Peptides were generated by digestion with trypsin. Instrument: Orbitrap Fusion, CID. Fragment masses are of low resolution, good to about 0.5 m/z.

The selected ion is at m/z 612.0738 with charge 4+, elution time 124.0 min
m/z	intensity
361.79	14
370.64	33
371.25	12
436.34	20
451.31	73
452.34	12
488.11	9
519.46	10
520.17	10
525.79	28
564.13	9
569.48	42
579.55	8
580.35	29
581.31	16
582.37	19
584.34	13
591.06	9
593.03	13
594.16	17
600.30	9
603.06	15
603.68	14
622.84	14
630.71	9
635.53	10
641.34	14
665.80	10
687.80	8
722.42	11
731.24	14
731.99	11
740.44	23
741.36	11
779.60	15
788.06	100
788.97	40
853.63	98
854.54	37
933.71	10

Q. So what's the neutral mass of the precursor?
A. Mass (neutral) 2444.266 Da, computed as (m/z − 1.00728) × 4.

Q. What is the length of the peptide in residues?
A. Residue count: 16.

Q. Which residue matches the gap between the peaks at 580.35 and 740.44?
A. That is a gap of 160.09, so it matches cysteine (C) with carbamidomethylation (residue mass 160.03).

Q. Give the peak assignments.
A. y1 451.31, y2 580.35, y3 740.44, y3++ 370.64, y4++ 436.34, b9++ 630.71, b10++ 687.80, b11++ 731.24, b12++ 788.06, b13++ 853.63, b14++ 933.71, y3-H2O or b11-H2O++ 722.42, y1 M+1 452.34, y3 M+1 741.36

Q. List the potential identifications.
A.
#1 [TMTpro]-GDIVARDEVDSLMC[Carbamidomethyl]EK[TMTpro]	0.99